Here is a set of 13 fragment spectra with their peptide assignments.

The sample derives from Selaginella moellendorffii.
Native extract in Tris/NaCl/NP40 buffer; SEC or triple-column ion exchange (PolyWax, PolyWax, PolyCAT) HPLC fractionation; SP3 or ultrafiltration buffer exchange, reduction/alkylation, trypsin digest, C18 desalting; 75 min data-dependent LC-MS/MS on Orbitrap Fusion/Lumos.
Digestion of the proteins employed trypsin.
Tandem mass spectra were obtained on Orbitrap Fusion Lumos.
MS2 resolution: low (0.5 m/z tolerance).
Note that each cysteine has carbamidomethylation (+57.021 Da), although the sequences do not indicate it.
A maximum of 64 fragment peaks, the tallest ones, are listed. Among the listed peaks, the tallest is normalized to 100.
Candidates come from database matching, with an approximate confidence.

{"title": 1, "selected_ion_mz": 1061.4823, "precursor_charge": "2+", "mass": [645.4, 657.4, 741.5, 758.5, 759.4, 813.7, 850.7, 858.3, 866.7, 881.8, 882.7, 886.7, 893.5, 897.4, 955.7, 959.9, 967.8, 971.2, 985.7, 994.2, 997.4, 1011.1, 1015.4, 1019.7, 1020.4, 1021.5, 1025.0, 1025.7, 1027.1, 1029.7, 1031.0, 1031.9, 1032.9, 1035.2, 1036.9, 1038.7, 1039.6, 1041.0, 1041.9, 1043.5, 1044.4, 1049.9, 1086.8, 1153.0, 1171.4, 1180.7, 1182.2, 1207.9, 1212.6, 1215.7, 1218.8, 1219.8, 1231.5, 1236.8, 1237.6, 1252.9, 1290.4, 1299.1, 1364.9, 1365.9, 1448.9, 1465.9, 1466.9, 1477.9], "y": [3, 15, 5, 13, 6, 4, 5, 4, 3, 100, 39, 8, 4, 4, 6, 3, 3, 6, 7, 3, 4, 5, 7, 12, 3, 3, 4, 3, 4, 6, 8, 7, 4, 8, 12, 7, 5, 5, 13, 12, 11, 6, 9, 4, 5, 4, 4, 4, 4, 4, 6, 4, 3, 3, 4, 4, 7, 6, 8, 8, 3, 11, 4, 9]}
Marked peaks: y6 657.4; y8 886.7; y9 985.7; y10 1086.8; y13 1477.9; b5 645.4; b8 1036.9; b10 1236.8; b12 1465.9; b8-NH3 1019.7; b10-H2O 1218.8; b12-NH3 1448.9; b6 or y7 758.5; b12 iso1 1466.9
Candidate peptides:
- NGM(ox)YYLDYTVQTPGEAQR, probability 90%
Elemental formula: C92H136N24O32S | Calculated mass: 2120.9473 Da | Error: +1.3 ppm | Protein match: PsbP C-terminal domain-containing protein (SELMODRAFT_448162, D8T580) | Neutral mass: 2120.950 Da | Residues the ladder does not order: N1-Y5, L6-Y8, Q11-T12, P13-R18

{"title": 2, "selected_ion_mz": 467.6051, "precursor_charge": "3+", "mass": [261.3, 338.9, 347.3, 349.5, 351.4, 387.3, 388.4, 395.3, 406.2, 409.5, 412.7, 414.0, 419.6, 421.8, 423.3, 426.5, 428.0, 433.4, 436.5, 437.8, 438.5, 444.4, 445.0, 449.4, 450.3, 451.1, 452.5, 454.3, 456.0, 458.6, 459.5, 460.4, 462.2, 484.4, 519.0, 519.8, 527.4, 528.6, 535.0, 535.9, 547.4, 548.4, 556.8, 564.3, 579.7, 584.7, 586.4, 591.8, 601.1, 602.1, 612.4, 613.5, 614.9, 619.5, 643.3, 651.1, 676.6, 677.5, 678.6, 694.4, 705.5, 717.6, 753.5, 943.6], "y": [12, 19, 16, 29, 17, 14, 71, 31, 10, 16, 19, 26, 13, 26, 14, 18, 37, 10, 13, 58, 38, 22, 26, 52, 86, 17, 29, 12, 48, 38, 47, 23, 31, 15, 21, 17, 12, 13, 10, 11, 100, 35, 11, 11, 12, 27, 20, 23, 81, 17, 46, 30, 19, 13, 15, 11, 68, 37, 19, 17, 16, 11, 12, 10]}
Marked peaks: y3 347.3; y5 547.4; y6 676.6; y6²⁺ 338.9; y7²⁺ 395.3; y11²⁺ 601.1; b4 426.5; b6 612.4; b8²⁺ 428.0; b11²⁺ 584.7; y5 iso1 548.4; y6 iso1 677.5
Candidate peptides:
- SLKPADLESLLSK, probability 99%
Elemental formula: C62H109N15O21 | Calculated mass: 1399.7922 Da | Error: +0.9 ppm | Neutral mass: 1399.793 Da | Residues the ladder does not order: S1-L2, K3-P4, A5-D6, S9-L10, S12-K13

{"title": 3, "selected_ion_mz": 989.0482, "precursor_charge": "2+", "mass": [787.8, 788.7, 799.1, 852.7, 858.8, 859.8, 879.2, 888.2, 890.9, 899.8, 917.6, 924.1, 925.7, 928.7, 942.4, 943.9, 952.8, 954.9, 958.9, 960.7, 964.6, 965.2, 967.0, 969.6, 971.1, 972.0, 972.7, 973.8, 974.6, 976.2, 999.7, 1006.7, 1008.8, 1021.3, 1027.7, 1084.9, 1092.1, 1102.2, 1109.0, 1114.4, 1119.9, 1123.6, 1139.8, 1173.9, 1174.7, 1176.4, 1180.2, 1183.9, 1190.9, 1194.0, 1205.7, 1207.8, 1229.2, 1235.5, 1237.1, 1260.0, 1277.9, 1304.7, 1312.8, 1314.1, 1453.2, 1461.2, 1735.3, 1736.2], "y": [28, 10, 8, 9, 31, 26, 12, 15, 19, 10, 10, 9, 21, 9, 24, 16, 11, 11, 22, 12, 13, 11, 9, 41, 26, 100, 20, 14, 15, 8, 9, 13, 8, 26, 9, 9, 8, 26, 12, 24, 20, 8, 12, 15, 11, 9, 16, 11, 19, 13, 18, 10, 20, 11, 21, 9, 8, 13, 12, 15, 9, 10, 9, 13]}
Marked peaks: y7 787.8; y8 858.8; y9 972.0; y12 1314.1; y13 1461.2; b10 1006.7; b11 1119.9; b12 1190.9; a13 1260.0; y7 iso1 788.7
Candidate peptides:
- GAAGLFFNEVLAPYLGIPK, probability 90%
Elemental formula: C96H145N21O24 | Calculated mass: 1976.0771 Da | Error: +2.4 ppm | Neutral mass: 1976.082 Da | Residues the ladder does not order: G1-F6, N8-V10, P13-K19

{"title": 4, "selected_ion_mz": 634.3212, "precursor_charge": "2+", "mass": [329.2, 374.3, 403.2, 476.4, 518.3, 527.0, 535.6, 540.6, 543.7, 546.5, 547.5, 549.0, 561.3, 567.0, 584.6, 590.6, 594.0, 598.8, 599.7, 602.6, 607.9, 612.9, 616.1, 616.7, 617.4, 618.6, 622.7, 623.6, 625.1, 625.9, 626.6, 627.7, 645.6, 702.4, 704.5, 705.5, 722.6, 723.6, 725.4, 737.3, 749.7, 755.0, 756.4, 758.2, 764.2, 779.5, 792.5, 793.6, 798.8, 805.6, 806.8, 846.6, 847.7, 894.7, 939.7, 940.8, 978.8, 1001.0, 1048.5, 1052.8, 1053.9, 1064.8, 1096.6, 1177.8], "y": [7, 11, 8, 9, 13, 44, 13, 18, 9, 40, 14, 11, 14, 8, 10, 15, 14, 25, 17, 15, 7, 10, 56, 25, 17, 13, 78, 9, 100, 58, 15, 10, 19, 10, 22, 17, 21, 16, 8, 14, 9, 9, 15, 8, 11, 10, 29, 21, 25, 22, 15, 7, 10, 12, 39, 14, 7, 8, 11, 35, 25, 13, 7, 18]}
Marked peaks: y4 374.3; y6 546.5; y7 645.6; y8 792.5; y9 939.7; y10 1052.8; y10²⁺ 527.0; b4 476.4; b6 722.6; b7 779.5; b8 894.7; b10 1064.8; b6-H2O 704.5; parent-H2O²⁺ 625.1; y6 iso1 547.5; y9 iso1 940.8; y10 iso1 1053.9
Candidate peptides:
- TNLM(ox)FVGDGIGK, probability 99%
Elemental formula: C55H90N14O18S | Calculated mass: 1266.6278 Da | Error: +0.0 ppm | Neutral mass: 1266.628 Da | Residues the ladder does not order: T1-N2, G9-I10, G11-K12

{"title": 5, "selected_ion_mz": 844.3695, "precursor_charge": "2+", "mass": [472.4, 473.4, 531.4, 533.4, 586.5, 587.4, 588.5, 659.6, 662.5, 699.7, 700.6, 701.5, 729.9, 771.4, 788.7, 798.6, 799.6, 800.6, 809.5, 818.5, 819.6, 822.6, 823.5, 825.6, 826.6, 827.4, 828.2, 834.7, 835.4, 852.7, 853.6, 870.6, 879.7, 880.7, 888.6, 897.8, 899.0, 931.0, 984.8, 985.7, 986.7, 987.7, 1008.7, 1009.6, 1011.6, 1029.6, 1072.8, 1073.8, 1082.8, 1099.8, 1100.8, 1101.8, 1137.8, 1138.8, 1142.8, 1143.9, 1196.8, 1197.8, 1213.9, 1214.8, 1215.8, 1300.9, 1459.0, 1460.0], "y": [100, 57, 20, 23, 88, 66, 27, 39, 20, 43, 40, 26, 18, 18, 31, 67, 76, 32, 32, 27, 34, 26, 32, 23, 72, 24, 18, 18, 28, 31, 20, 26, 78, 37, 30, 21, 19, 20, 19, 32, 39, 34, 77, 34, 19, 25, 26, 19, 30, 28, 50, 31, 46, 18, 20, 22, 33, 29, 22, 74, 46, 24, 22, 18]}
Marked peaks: y5 531.4; y6 659.6; y7 822.6; y8 879.7; y9 1008.7; y10 1137.8; y11 1300.9; b6 809.5; b8 1029.6; b4-H2O 533.4; b5-H2O 662.5; b8-H2O 1011.6; parent-H2O²⁺ 835.4; y8 iso1 880.7; y9 iso1 1009.6; y10 iso1 1138.8
Candidate peptides:
- EEEYEEGYQLDGVK, probability 99%
Elemental formula: C73H106N16O30 | Calculated mass: 1686.7261 Da | Error: -1.0 ppm | Neutral mass: 1686.724 Da | Residues the ladder does not order: L10-K14

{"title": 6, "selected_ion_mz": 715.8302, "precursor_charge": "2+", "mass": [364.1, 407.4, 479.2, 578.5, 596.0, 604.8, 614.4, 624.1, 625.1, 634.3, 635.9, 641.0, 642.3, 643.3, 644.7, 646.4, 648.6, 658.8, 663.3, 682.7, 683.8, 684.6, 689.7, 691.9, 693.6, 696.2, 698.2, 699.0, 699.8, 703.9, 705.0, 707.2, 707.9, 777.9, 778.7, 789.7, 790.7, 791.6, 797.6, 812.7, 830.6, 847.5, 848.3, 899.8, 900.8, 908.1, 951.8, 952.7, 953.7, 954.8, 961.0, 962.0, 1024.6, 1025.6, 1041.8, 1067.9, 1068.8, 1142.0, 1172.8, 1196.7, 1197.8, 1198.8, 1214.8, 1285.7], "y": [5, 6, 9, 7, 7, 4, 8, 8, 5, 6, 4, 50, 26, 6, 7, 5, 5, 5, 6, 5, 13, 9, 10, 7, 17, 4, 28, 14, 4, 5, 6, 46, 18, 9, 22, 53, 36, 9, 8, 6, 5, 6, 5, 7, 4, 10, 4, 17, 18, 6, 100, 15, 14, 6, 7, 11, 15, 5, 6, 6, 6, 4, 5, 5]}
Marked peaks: y3 407.4; y7 789.7; y8 952.7; y9 1067.9; y10 1196.7; b3 364.1; b4 479.2; b5 642.3; b9 1024.6; a5 614.4; parent-H2O²⁺ 707.2; b5 iso1 643.3; b9 iso1 1025.6
Candidate peptides:
- M(ox)SEDYPDAVFLK, probability 90%
Elemental formula: C64H95N13O22S | Calculated mass: 1429.6435 Da | Error: +1.6 ppm | Protein match: Thioredoxin domain-containing protein (SELMODRAFT_77812, D8QRC3) | Neutral mass: 1429.646 Da | Residues the ladder does not order: M1-S2, P6-V9, F10-K12

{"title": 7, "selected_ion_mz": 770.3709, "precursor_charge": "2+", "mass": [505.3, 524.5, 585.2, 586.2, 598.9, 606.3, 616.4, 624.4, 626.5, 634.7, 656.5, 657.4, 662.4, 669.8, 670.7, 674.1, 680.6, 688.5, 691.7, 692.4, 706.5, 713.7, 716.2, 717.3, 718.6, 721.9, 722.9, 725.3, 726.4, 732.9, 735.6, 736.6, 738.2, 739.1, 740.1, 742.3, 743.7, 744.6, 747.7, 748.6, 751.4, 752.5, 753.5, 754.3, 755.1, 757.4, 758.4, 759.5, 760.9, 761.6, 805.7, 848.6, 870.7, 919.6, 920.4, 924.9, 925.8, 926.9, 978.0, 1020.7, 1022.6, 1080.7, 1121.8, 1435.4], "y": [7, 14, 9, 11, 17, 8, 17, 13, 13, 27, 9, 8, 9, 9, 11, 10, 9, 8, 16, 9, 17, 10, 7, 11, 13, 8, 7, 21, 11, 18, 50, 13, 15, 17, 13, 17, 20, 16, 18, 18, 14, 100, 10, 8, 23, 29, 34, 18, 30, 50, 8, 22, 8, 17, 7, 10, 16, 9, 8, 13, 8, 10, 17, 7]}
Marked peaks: y4 505.3; y6 735.6; y7 848.6; y8 919.6; y9 1020.7; y10 1121.8; y12²⁺ 691.7; b8 805.7; parent-H2O²⁺ 761.6; y6 iso1 736.6
Candidate peptides:
- SAIM(ox)TTALTEDNTR, probability 99%
Elemental formula: C61H106N18O26S | Calculated mass: 1538.7246 Da | Error: +1.7 ppm | Neutral mass: 1538.727 Da | Residues the ladder does not order: S1-A2, I3-M4, T9-E10, D11-R14

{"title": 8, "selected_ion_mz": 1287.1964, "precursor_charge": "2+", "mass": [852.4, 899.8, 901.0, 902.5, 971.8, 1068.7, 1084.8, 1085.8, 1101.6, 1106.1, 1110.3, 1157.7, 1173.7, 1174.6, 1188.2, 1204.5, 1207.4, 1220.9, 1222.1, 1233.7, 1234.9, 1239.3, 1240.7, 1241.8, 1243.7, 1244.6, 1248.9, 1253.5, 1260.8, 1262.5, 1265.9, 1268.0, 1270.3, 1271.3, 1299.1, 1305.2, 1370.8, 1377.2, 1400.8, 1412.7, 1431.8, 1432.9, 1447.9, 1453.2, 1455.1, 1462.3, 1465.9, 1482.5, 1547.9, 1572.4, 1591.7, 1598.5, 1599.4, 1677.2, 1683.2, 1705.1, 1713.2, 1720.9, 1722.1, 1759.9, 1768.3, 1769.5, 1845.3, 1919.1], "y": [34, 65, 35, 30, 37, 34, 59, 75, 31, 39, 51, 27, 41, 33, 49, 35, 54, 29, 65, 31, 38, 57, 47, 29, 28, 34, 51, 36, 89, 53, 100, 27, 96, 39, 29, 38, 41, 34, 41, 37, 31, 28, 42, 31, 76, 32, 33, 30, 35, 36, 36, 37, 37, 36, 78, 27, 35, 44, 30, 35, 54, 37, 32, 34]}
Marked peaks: y9 899.8; y11 1084.8; y17 1720.9; y9 iso1 901.0; y17 iso1 1722.1
Candidate peptides:
- LIVTLVDVDTSM(ox)SVNAGLLEAGLAR, probability 90%
Elemental formula: C111H193N29O38S | Calculated mass: 2572.3782 Da | Error: +0.0 ppm | Neutral mass: 2572.378 Da | Residues the ladder does not order: L1-V8, D9-V14, N15-A16, G17-R25

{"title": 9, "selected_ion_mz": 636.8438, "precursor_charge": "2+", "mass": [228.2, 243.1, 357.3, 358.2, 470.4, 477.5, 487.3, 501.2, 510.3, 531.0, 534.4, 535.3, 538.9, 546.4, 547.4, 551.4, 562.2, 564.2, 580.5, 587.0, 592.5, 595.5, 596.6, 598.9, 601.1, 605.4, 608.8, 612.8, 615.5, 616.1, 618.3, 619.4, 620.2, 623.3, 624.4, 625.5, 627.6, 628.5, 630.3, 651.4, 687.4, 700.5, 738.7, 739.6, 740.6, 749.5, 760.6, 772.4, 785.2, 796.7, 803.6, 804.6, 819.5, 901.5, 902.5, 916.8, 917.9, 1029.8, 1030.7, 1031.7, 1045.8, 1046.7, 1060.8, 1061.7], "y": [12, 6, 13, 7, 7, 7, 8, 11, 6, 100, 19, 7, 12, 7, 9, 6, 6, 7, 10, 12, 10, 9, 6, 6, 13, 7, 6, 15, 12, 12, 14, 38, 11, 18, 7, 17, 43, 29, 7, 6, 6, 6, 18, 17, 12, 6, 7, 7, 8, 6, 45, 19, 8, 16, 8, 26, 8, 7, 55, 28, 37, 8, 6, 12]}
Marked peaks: y5 534.4; y8 803.6; y9 916.8; y10 1045.8; b2 228.2; b3 357.3; b4 470.4; b7 739.6; b8 796.7; b5-NH3 510.3; parent-H2O²⁺ 627.6; y5 iso1 535.3; y8 iso1 804.6; y9 iso1 917.9; y10 iso1 1046.7
Candidate peptides:
- NIEIGIVGSDQK, probability 90%
Elemental formula: C54H93N15O20 | Calculated mass: 1271.6721 Da | Error: +0.7 ppm | Protein match: Proteasome subunit alpha type (SELMODRAFT_177615, D8S7M6) | Neutral mass: 1271.673 Da | Residues the ladder does not order: N1-I2, G5-V7, S9-K12

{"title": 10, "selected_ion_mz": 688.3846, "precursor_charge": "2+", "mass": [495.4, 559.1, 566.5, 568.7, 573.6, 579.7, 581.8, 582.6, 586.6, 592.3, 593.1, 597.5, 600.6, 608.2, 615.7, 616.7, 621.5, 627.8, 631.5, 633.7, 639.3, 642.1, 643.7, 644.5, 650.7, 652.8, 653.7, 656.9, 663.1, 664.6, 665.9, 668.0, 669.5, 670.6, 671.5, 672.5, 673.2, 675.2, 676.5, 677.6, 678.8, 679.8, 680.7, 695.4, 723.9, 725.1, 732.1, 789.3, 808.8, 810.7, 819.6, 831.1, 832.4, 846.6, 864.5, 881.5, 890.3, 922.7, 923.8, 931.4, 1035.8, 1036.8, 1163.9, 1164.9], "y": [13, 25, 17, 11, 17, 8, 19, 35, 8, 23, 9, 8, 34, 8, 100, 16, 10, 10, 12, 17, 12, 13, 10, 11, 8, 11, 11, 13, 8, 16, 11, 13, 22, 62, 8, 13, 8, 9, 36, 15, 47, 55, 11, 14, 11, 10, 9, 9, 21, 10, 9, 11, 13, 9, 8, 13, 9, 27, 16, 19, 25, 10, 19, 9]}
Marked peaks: y4 495.4; y5 566.5; y6 695.4; y8 922.7; y9 1035.8; y10 1163.9; y10²⁺ 582.6; y11²⁺ 639.3; b5 568.7; b7 810.7; b6-NH3 664.6; parent-H2O²⁺ 679.8; y8 iso1 923.8; y9 iso1 1036.8; y10 iso1 1164.9
Candidate peptides:
- VLQLNIEASFNK, probability 99%
Elemental formula: C62H102N16O19 | Calculated mass: 1374.7507 Da | Error: +2.9 ppm | Neutral mass: 1374.755 Da | Residues the ladder does not order: S9-K12

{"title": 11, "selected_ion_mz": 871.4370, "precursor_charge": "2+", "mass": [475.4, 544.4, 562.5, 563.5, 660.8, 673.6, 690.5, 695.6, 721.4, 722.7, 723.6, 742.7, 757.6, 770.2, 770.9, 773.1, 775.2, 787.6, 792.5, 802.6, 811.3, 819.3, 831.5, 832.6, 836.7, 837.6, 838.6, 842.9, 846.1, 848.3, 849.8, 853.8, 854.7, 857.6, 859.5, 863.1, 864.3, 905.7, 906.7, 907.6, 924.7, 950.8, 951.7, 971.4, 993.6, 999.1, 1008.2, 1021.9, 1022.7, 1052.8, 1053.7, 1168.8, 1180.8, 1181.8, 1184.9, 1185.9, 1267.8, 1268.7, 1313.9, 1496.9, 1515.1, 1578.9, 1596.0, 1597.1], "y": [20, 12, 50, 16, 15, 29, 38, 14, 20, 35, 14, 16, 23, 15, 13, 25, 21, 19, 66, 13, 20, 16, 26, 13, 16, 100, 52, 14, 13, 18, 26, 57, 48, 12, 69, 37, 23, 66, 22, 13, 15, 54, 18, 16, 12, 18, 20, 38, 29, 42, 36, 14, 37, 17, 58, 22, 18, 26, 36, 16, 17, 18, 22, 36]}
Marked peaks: y4 475.4; y5 562.5; y6 690.5; y7 837.6; y8 950.8; y9 1021.9; y10 1184.9; y11 1313.9; y13²⁺ 757.6; b6 721.4; b7 792.5; b8 905.7; b9 1052.8; b10 1180.8; b11 1267.8; b13 1496.9; b14 1596.0; y6-NH3 673.6; b14-NH3 1578.9; y5 iso1 563.5; y7 iso1 838.6; b8 iso1 906.7; y8 iso1 951.7; y9 iso1 1022.7; b10 iso1 1181.8; y10 iso1 1185.9
Candidate peptides:
- DISLEYALFQSNDVK, probability 99%
Elemental formula: C78H120N18O27 | Calculated mass: 1740.8570 Da | Error: +1.4 ppm | Neutral mass: 1740.859 Da | Residues the ladder does not order: D1-I2, S3-L4, N12-D13

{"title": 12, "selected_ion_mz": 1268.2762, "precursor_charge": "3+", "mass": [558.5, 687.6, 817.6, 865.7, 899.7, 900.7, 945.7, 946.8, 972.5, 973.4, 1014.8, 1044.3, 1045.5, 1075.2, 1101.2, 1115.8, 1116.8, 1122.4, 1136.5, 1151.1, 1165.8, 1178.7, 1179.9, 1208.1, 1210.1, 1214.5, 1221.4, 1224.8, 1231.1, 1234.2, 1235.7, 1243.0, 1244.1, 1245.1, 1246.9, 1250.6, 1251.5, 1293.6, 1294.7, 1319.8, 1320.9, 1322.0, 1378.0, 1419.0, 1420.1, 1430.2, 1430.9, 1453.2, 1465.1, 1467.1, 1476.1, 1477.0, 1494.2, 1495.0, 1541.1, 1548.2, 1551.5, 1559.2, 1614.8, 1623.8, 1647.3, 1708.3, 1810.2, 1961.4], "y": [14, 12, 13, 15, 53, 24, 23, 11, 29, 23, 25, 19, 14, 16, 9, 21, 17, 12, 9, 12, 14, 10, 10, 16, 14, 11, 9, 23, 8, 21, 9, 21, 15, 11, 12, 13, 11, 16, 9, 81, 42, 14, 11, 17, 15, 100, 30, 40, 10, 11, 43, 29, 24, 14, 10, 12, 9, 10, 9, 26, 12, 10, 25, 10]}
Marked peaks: y5 558.5; y6 687.6; y8 899.7; y9 1014.8; y10 1115.8; y12 1319.8; y13 1419.0; y14 1476.1; y29²⁺ 1494.2; y35³⁺ 1231.1; b7 817.6; b8 945.7; b11 1246.9; b16 1810.2; b24²⁺ 1243.0; b28²⁺ 1453.2; y8 iso1 900.7; b8 iso1 946.8; y10 iso1 1116.8; y12 iso1 1320.9; y13 iso1 1420.1; y14 iso1 1477.0
Candidate peptides:
- LFEDQALKPGM(ox)GPFYVSSSSGLGVGFTDPDEPSNLK, probability 90%
Elemental formula: C170H256N40O57S | Calculated mass: 3801.8084 Da | Error: -0.4 ppm | Neutral mass: 3801.807 Da | Residues the ladder does not order: F2-L7, P9-M11, G12-V16, S17-L22, G25-F26, P29-D30, P32-K36

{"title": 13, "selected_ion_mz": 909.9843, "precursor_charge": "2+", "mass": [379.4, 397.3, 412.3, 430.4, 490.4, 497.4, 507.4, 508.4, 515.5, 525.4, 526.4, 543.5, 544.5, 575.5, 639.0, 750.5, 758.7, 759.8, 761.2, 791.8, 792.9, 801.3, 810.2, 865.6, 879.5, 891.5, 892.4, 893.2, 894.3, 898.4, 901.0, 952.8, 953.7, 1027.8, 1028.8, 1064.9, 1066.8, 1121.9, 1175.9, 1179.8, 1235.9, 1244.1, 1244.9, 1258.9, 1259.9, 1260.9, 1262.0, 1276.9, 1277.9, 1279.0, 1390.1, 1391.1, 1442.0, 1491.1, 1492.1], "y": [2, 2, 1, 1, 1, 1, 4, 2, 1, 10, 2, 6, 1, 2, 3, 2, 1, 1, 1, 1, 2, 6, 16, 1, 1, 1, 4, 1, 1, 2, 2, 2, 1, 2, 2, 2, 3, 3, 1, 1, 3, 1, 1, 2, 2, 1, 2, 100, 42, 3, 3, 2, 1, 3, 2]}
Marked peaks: y8 952.8; y9 1066.8; y11 1276.9; y11²⁺ 639.0; y12 1390.1; y13 1491.1; y14²⁺ 810.2; b5 543.5; y11-NH3 1259.9; y14-H2O²⁺ 801.3; b5 iso1 544.5; y8 iso1 953.7; y11-NH3 iso1 1260.9; y11 iso1 1277.9; y12 iso1 1391.1; y13 iso1 1492.1
Candidate peptides:
- TVQTLPLNSDFLSDLR, probability 99%
Elemental formula: C80H131N21O27 | Calculated mass: 1817.9523 Da | Error: +0.9 ppm | Neutral mass: 1817.954 Da | Residues the ladder does not order: T1-V2, P6-L7, S9-R16